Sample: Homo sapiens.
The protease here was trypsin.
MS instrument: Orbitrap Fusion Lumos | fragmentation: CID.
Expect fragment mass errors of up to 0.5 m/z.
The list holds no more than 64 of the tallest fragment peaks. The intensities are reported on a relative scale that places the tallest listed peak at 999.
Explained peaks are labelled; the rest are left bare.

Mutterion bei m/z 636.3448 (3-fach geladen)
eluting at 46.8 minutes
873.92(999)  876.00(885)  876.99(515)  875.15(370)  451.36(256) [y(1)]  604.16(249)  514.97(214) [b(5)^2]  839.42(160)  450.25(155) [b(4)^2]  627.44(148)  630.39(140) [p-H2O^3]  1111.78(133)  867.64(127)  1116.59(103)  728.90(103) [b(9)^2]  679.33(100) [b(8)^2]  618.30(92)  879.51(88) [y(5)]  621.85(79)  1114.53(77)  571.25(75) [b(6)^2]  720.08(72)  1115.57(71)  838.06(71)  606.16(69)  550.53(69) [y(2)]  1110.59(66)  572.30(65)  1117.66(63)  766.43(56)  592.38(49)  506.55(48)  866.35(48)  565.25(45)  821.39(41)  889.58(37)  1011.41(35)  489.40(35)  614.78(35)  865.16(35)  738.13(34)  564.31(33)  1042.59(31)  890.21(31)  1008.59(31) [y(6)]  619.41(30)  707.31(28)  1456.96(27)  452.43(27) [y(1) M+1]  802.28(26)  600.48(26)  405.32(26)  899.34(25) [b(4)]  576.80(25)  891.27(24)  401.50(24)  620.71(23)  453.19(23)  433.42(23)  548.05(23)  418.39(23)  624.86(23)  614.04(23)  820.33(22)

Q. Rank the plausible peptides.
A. [+304.2071]-YC[+57.0215]RDEIESVK[+304.2071] (prob. 0.99)

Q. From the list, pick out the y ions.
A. y1, y2, y5 and y6.

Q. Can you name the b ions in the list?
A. b4, b5, b6, b8 and b9.

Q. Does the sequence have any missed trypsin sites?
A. 1, located after R3.

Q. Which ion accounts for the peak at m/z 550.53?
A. That's y(2) at m/z 550.53, in other words the last 2 residues (VK), charge 1+.